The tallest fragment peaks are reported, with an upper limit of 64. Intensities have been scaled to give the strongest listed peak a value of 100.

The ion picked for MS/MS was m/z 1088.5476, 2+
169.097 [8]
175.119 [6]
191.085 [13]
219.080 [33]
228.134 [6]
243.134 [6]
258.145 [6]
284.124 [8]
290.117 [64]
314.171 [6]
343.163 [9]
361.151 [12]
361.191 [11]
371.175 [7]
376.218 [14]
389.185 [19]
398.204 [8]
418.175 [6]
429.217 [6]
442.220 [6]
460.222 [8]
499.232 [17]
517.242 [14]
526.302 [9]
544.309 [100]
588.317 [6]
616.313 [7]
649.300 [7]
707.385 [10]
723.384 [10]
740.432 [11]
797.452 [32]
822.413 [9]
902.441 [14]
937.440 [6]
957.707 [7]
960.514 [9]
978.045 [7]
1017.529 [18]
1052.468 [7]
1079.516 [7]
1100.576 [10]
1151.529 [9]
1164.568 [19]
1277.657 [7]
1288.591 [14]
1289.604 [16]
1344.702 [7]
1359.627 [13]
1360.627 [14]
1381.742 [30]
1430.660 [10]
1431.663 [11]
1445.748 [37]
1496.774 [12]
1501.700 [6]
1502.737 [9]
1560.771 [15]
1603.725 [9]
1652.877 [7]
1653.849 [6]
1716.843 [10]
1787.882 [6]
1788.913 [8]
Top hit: SMAVAGVDPAIM[+15.9949]GYGPVPATQK
Assignment confidence: confident
Modifications: oxidation on M12
Formula: C95H154N24O30S2
Theoretical neutral mass: 2175.0704 Da
Observed mass: 2175.081 Da
Residues the ladder does not order: S1-M2, P9-A10, P16-V17, P18-A19, T20-K22
Marked peaks:
internal PA: 169.097
a2+: 191.085
b2+: 219.080
internal VAG: 228.134
y2-NH3+: 258.145
internal DPA: 284.124
b3+: 290.117
internal AGVD: 343.163
a4+: 361.191
b4-H2O+: 371.175
y3+: 376.218
b4+: 389.185
internal PATQ: 398.204
internal PAIM[+15.9949]: 429.217
b5+: 460.222
b6-H2O+: 499.232
b6+: 517.242
y5-H2O+: 526.302
y5+: 544.309
a7+: 588.317
b7+: 616.313
internal PAIM[+15.9949]GY: 649.300
y14++: 723.384
y7+: 740.432
y8+: 797.452
y9+: 960.514
y10+: 1017.529
y11-CH4SO+: 1100.576
y11+: 1164.568
y12+: 1277.657
y14-CH4SO+: 1381.742
y14+: 1445.748
y15-CH4SO+: 1496.774
y15+: 1560.771
y18+: 1787.882

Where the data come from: Proteins were proteolysed with trypsin. MS instrument: Q Exactive.